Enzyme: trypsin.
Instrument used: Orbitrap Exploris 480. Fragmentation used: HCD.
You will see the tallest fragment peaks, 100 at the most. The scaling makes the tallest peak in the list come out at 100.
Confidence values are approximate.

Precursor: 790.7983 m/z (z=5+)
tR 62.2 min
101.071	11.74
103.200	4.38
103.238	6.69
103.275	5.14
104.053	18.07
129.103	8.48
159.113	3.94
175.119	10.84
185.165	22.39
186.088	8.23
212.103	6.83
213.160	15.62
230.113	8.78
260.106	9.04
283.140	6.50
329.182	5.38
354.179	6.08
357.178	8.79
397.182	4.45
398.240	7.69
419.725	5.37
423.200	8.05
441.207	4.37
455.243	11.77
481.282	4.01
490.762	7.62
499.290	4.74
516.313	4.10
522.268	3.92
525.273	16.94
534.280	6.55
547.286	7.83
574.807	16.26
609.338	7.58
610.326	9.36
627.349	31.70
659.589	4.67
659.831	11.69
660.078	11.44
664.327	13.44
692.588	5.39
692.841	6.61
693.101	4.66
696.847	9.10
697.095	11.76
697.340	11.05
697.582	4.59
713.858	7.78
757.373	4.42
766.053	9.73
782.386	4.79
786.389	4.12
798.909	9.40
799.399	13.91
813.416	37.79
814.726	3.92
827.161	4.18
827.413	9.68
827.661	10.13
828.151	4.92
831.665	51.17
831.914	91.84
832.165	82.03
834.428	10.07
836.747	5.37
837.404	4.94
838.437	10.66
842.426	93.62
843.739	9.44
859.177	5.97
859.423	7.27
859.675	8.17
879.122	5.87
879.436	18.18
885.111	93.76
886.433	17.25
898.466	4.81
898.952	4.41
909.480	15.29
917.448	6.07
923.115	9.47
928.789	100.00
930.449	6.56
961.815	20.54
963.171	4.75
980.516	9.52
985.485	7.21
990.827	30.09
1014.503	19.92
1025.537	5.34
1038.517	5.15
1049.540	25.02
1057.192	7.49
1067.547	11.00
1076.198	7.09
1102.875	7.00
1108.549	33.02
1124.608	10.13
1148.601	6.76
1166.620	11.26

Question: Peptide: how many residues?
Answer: 39 residues long.

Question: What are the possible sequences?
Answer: VLGQTQPGGAASVMQSAATRNEQAGLVGHRDVTDVTGDR [firm]

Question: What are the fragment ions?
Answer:
| m/z | ion |
|---|---|
| 928.789 | y26³⁺ |
| 885.111 | y25³⁺ |
| 842.426 | y24³⁺ |
| 813.416 | y23³⁺ |
| 1108.549 | y33³⁺ |
| 627.349 | b6 |
| 990.827 | y28³⁺ |
| 1049.540 | b12-H2O |
| 185.165 | a2 |
| 961.815 | y27³⁺ |
| 1014.503 | y29³⁺ |
| 104.053 | imm. M |
| 213.160 | b2 |
| 909.480 | b10 |
| 664.327 | y12²⁺ |
| 101.071 | imm. Q |
| 1166.620 | b13 |
| 1067.547 | b12 |
| 175.119 | y1 |
| 838.437 | b9 |
| 834.428 | y16²⁺ |
| 766.053 | y21³⁺ |
| 980.516 | b11 |
| 798.909 | y15²⁺ |
| 610.326 | b6-NH3 |
| 260.106 | int(MQ) |
| 230.113 | int(QT) |
| 186.088 | int(GQ) |
| 423.200 | y8-NH3²⁺ |
| 547.286 | y5 |
| 713.858 | y13²⁺ |
| 398.240 | b4 |
| 609.338 | b6-H2O |
| 1057.192 | y31³⁺ |
| 1076.198 | y32³⁺ |
| 212.103 | int(PGG) |
| 1148.601 | b13-H2O |
| 283.140 | int(QPG) |
| 354.179 | int(PGGAA) |
| 329.182 | int(AASV) |
| 898.466 | y17²⁺ |
| 499.290 | b5 |
| 481.282 | b5-H2O |

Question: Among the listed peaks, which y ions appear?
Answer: y1, y5, y12, y13, y15, y16, y17, y21, y23, y24, y25, y26, y27, y28, y29, y31, y32 and y33.

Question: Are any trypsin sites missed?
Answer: 2 in total, after R20 and R30.

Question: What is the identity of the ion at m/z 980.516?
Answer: m/z 980.516 is labelled b11, which refers to the first 11 residues (VLGQTQPGGAA), charge 1+.